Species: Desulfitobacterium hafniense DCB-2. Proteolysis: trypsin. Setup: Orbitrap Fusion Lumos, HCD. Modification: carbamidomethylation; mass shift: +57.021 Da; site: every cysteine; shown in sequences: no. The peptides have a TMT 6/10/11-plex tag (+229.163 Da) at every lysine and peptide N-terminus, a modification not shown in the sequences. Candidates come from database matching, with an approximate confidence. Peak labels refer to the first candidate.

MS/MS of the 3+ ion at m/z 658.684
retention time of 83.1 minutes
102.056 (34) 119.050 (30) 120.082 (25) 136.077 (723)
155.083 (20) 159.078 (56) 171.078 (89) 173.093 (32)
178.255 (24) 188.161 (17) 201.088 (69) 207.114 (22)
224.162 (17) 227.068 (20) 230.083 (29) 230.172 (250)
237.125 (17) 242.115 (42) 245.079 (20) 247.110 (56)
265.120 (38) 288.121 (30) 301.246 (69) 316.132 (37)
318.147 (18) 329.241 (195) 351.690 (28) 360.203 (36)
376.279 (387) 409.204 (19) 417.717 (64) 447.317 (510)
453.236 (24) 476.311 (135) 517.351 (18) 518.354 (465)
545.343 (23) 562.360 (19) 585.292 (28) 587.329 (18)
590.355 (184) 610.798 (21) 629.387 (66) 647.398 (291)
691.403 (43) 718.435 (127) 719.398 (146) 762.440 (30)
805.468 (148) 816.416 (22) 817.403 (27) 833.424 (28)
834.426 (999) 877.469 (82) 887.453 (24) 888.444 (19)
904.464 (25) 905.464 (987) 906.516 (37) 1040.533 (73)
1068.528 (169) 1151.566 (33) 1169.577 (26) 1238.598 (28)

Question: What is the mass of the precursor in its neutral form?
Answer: Using (m/z − 1.00728) × 3, the mass is 1973.030 Da.

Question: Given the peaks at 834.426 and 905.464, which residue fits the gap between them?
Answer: Gap of 71.038 observed, consistent with residue mass 71.037 for alanine (A).

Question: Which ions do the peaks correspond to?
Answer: y1 +K at 376.279; y2 +A at 447.317; y2²⁺ at 224.162; y3 +A at 518.354; y4 +E at 647.398; y5 +A at 718.435; y6 +S at 805.468; y7 +T at 906.516; b1 +V at 329.241; b2 +F at 476.311; b3 +N at 590.355; b4 +E at 719.398; b5 +D at 834.426; b6 +A at 905.464; b7 +Y at 1068.528; b8 +T at 1169.577; y4-H2O at 629.387; b5-H2O at 816.416; b5-NH3 at 817.403; b6-H2O at 887.453; b6-NH3 at 888.444; b8-H2O at 1151.566; b9-H2O at 1238.598; a1 at 301.246; a3 at 562.360; a4 at 691.403; a6 at 877.469; a7 at 1040.533; int. SA at 159.078; int. AE-CO at 173.093; int. AE at 201.088; int. ED-H2O at 227.068; int. YT-CO at 237.125; int. ED at 245.079; int. YT-H2O at 247.110; int. YT at 265.120; int. SAE at 288.121; E immonium at 102.056; F immonium at 120.082; Y immonium at 136.077; whole tag at 230.172

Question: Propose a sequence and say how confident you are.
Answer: VFNEDAYTSAEAAK [99%]